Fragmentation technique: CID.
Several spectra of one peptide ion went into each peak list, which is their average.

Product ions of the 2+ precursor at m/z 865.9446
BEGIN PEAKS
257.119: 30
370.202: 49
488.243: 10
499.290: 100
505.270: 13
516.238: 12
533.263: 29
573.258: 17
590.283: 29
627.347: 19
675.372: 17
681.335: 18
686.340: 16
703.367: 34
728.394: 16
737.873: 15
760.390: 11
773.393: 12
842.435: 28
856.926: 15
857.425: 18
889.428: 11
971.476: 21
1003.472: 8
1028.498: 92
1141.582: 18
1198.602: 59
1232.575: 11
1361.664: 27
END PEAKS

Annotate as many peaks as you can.
499.290 -> y5, 627.347 -> y6 +Q, 728.394 -> y7 +T, 842.435 -> y8 +N, 971.476 -> y9 +E, 1028.498 -> y10 +G, 1141.582 -> y11 +L, 1198.602 -> y12 +G, 1361.664 -> y13 +Y, 681.335 -> y13^2, 737.873 -> y14^2 +L, 773.393 -> y15^2 +A, 257.119 -> b3 +NAA, 370.202 -> b4 +L, 533.263 -> b5 +Y, 590.283 -> b6 +G, 703.367 -> b7 +L, 760.390 -> b8 +G, 889.428 -> b9 +E, 1003.472 -> b10 +N, 1232.575 -> b12 +TQ, 516.238 -> b5-NH3, 573.258 -> b6-NH3, 686.340 -> b7-NH3, 505.270 -> a5, 675.372 -> a7, 856.926 -> parent-H2O^2, 857.425 -> parent-NH3^2

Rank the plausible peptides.
NAALYGLGENTQPGGIR
Probability correct: 99%

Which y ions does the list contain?
y5, y6, y7, y8, y9, y10, y11, y12, y13, y14 and y15.

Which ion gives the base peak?
At m/z 499.290: y5, corresponding to the last 5 residues (PGGIR), charge 1+.